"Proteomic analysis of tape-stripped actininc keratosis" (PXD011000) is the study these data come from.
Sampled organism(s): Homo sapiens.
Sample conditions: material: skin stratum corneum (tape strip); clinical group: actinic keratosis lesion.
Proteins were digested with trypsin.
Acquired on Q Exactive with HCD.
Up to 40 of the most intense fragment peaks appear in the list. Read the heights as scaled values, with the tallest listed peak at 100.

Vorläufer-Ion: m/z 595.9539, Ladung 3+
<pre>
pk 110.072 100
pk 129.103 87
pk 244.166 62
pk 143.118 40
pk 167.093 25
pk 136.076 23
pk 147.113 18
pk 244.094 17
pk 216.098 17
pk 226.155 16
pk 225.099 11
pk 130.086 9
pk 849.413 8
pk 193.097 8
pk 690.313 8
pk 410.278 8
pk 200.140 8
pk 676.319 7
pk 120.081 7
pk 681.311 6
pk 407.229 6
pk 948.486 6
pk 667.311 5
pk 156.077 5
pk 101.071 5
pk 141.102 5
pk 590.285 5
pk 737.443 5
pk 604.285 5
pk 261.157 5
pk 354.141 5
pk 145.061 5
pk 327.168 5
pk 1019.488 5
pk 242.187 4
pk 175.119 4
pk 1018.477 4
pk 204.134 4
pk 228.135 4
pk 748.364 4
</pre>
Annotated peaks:
m/z 147.113: y1 +K
m/z 244.166: y2 +P
m/z 407.229: y3 +Y
m/z 225.099: b2 +HS
m/z 354.141: b3 +E
m/z 604.285: b5 +HI
m/z 690.313: b12++
m/z 129.103: y1-H2O
m/z 130.086: y1-NH3
m/z 226.155: y2-H2O
m/z 681.311: b12-H2O++
m/z 145.061: internal GS
m/z 216.098: internal AGS
m/z 101.071: imm Q
m/z 110.072: imm H
m/z 136.076: imm Y
Sequence: HSEHIHTQAGSH(cam)YPK
ID confidence: outside chance
Runners-up: HSEHIH(cam)TQAGSHYPK, outside chance
Neutral mass: 1784.840 Da